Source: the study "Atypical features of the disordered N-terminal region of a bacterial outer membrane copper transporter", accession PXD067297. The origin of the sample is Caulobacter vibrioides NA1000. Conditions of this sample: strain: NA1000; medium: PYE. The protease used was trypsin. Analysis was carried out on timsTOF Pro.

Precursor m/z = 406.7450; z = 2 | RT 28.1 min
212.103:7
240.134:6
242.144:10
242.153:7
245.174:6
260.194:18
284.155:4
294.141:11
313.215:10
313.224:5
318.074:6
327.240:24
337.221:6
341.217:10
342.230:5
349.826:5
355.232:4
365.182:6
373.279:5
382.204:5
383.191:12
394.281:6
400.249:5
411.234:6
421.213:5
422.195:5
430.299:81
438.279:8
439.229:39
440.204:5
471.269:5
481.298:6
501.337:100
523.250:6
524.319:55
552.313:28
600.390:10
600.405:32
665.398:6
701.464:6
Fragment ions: 260.194 = y2 +LK | 373.279 = y3 +L | 430.299 = y4 +G | 501.337 = y5 +A | 600.405 = y6 +V | 383.191 = b4 | 294.141 = b3-H2O | 365.182 = b4-H2O | 284.155 = a3 | 341.217 = int. VAGL | 355.232 = int. AGLL
Sequence: [Gln->pyro-Glu]-QTVAGLLK
Match confidence: very high, 99%
Molecular formula: C37H65N9O11; Monoisotopic mass: 811.4804 Da; Explained intensity: 48%; From protein: Multicopper oxidase PcoA (CCNA_01015, A0A0H3C598); Position in protein: 201-208; Species: Caulobacter vibrioides